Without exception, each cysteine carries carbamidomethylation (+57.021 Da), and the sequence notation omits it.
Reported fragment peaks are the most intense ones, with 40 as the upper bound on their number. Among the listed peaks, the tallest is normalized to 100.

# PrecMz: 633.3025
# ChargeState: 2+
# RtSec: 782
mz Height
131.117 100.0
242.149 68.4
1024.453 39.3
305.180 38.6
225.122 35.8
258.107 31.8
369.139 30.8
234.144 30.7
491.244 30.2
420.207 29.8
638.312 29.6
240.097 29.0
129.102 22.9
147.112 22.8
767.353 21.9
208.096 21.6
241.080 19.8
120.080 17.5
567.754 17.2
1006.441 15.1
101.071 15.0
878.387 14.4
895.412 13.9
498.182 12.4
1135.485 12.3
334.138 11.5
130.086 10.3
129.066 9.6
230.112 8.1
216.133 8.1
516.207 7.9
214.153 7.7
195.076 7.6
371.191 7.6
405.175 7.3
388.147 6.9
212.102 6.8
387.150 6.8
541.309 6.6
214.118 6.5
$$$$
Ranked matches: {"LQEQEFADASK": "almost certain"}
Modifications: none | Chemical formula: C54H84N14O21 | Calculated monoisotopic mass: 1264.5935 Da | Error: -2.4 ppm | Matched intensity: 76% | Bond coverage: 9 of 10 | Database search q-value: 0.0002 | Neutral mass: 1264.590 Da | Order taken from the database: L1-Q2
Peak identities:
101.07: imm. Q
120.08: imm. F
129.10: y1-H2O
130.09: y1-NH3
147.11: y1
214.15: a2
216.13: y2-H2O
225.12: b2-NH3
230.11: int(QE-CO)
234.14: y2
240.10: int(QE-H2O)
242.15: b2
258.11: int(QE)
305.18: y3
334.14: int(FAD)
369.14: int(EQE-H2O)
371.19: b3
387.15: int(EQE)
405.18: int(QEF)
420.21: y4
491.24: y5
567.75: y10-H2O 2+
638.31: y6
767.35: y7
878.39: y8-NH3
895.41: y8
1006.44: y9-H2O
1024.45: y9
1135.49: y10-NH3

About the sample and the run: Peptides were produced with trypsin as the protease. These are HCD spectra acquired on Q Exactive HF.